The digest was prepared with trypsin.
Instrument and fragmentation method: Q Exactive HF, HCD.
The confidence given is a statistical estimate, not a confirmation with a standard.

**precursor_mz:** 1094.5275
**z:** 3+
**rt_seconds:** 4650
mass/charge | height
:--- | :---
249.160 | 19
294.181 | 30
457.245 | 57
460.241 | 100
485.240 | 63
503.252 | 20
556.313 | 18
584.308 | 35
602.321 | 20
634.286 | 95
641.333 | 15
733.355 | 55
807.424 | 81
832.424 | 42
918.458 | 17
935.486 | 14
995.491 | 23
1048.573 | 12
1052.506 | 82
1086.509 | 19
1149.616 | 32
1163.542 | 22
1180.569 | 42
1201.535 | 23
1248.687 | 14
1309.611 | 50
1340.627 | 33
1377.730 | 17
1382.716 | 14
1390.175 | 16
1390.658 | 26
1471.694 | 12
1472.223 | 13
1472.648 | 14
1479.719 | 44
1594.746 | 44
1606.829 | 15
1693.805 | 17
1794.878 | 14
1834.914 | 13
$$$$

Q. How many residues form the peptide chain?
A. Number of residues: 30.

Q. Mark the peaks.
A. 460.24 = y4, 634.29 = y5 +C[+71.0371], 733.36 = y6 +V, 832.42 = y7 +V, 995.49 = y8 +Y, 1052.51 = y9 +G, 1180.57 = y10 +Q, 1309.61 = y11 +E, 1479.72 = y13 +GL, 1594.75 = y14 +D, 1693.81 = y15 +V, 1794.88 = y16 +T, 1340.63 = y25 2+, 1390.18 = y26 2+ +V, 1471.69 = y27 2+ +Y, 503.25 = b4, 602.32 = b5 +V, 1163.54 = y10-NH3, 485.24 = b4-H2O, 584.31 = b5-H2O, 641.33 = b6-H2O

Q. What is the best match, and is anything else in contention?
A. EPLYVGVDDDKANATVDGLEQGYVVC[+71.0371]PSEK
Probability: 0.99